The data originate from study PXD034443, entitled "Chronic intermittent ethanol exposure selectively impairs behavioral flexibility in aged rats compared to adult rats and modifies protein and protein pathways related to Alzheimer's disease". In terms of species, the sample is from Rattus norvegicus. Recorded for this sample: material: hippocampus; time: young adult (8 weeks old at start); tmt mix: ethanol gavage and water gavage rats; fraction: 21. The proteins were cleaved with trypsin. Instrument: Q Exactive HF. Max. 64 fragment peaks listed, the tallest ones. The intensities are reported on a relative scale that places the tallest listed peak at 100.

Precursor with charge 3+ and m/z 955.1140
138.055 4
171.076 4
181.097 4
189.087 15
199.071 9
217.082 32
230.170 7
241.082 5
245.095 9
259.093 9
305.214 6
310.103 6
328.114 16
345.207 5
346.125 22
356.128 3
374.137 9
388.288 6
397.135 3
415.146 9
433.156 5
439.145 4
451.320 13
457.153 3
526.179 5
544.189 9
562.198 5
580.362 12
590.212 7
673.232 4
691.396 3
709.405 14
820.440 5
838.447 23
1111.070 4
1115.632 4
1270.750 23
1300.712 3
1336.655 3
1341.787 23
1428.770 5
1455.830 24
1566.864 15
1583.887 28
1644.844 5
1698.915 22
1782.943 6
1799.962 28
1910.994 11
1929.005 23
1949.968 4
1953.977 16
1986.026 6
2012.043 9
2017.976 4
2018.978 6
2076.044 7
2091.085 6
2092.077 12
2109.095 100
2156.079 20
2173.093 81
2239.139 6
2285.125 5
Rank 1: SEESEEPM(+15.99)ETDQNAK(+304.21)EEEK(+304.21) - 80%; alternatively SEESEEP(+15.99)METDQNAK(+304.21)EEEK(+304.21) - 20%
Too few site-determining ions to place the modification firmly.
Organism: Rattus norvegicus
Neutral mass: 2862.320 Da
Explained peaks, taking the likeliest candidate: 2109.095 = y13-CH4SO, 2173.093 = y13, 217.082 = b2, 1799.962 = y10, 1583.887 = y8, 1455.830 = y7, 1341.787 = y6, 1270.750 = y5, 1929.005 = y11, 838.447 = y4, 346.125 = b3, 1698.915 = y9, 2156.079 = y13-NH3, 328.114 = b3-H2O, 1566.864 = y8-NH3, 189.087 = a2, 709.405 = y3, 451.320 = y1, 580.362 = y2, 1910.994 = y11-H2O, 544.189 = b5-H2O, 245.095 = int(PM(+15.99)), 259.093 = int(EE), 199.071 = b2-H2O, 415.146 = b4-H2O, 2012.043 = y12-CH4SO, 374.137 = int(EPM(+15.99)), 2076.044 = y12, 590.212 = int(PM(+15.99)ETD), 305.214 = whole tag, 1782.943 = y10-NH3, 562.198 = b5, 2285.125 = y14-NH3, 820.440 = y4-H2O, 433.156 = b4, 241.082 = int(EE-H2O), 673.232 = b6-H2O, 356.128 = int(EPM(+15.99)-H2O), 691.396 = y3-H2O